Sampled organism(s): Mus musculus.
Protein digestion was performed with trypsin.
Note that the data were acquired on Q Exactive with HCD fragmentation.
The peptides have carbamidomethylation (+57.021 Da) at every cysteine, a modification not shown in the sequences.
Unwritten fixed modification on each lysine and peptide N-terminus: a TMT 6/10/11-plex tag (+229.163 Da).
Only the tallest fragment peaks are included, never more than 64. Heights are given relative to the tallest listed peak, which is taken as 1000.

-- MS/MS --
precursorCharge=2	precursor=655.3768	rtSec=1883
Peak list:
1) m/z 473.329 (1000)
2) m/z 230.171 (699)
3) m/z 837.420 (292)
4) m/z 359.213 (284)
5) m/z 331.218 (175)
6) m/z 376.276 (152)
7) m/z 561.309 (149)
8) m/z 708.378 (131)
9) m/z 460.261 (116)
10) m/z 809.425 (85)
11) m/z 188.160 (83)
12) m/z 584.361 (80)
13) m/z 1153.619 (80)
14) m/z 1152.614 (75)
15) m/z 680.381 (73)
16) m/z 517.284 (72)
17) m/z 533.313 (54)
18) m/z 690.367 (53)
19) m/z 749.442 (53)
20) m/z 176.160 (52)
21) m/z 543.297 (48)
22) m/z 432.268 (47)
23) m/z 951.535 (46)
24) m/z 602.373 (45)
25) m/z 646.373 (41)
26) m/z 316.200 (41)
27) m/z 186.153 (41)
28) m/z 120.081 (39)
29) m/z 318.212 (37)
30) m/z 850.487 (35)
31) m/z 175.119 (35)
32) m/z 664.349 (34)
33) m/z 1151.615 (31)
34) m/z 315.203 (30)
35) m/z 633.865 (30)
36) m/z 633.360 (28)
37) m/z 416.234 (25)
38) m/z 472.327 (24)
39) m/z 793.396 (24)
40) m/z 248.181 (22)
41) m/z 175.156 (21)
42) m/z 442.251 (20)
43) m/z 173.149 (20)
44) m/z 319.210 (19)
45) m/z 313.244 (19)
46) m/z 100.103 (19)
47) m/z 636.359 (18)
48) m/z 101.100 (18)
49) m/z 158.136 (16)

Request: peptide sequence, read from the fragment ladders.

The precursor, m/z 655.3768 with charge state 2+, has neutral mass 1308.739 Da.

y series, read from the C-terminus, beginning at water plus a proton (19.018):
y1 376.276: +357.258 = K(+229.16)
y2 473.329: +97.053 = P
y3 602.373: +129.044 = E
y4 749.442: +147.069 = F
y5 850.487: +101.045 = T
y6 951.535: +101.048 = T
Last y ion to whole peptide (MH+): 358.21 = E with the terminal +229.16

b series, read from the N-terminus, beginning at a proton (1.007):
b1 359.213: +358.206 = E with the terminal +229.16
b2 460.261: +101.048 = T
b3 561.309: +101.048 = T
b4 708.378: +147.069 = F
b5 837.420: +129.042 = E
From the last b ion to the whole peptide (MH+, less water): 454.32 = a gap, perhaps K(+229.16) + P

Result: ETTFEPK, 1308.733 Da (calculated).

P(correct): 99%
Peak labels: imm(F) (120.081); cleaved tag (230.171); a1 (331.218); b1 (359.213); y1 (376.276); a2 (432.268); b2-H2O (442.251); b2 (460.261); y2 (473.329); a3 (533.313); b3-H2O (543.297); b3 (561.309); y3-H2O (584.361); y3 (602.373); prec-H2O^2 (646.373); a4 (680.381); b4-H2O (690.367); b4 (708.378); y4 (749.442); a5 (809.425); b5 (837.420); y5 (850.487); y6 (951.535)